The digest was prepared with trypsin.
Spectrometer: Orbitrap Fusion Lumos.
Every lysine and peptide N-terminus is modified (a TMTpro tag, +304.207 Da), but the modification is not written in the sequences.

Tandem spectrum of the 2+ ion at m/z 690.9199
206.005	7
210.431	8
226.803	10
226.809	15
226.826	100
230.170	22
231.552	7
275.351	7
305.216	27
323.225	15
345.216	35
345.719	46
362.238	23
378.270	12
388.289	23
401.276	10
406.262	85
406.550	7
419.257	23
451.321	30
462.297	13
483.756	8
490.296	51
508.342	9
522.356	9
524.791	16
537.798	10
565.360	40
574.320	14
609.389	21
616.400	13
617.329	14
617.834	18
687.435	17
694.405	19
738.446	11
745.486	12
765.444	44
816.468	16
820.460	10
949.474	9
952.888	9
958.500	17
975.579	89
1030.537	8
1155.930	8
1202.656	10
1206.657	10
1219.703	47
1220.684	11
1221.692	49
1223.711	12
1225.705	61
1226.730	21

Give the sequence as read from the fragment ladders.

Precursor m/z 690.9199 at 2+ works out to 1379.825 Da neutral mass.

y ladder (C-terminus first), start = water + proton (19.018):
y1 451.321: +432.303 = K(+304.21)
y2 508.342: +57.021 = G
y3 565.360: +57.018 = G
y4 694.405: +129.045 = E
y5 765.444: +71.039 = A
y7 975.579: +210.135 = possibly L/I + P
From the last y ion up to MH+: 405.25 = T with the terminal +304.21

b series, read from the N-terminus, beginning at a proton (1.007):
b1 406.262: +405.255 = T with the terminal +304.21
b3 616.400: +210.138 = possibly L/I + P
b4 687.435: +71.035 = A

These steps get as far as T<210.138>AEGGK, leaving the gaps open.

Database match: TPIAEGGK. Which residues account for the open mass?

210.138 Da is PI, whose residues add up to 210.137.
The whole peptide comes to 1379.827 Da, against 1379.825 measured.

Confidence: confident
Marked peaks: {"975.58": "y7", "406.26": "b1", "765.44": "y5", "565.36": "y3", "451.32": "y1", "305.22": "tag ion", "694.41": "y4", "687.44": "b4", "616.40": "b3", "378.27": "a1", "508.34": "y2"}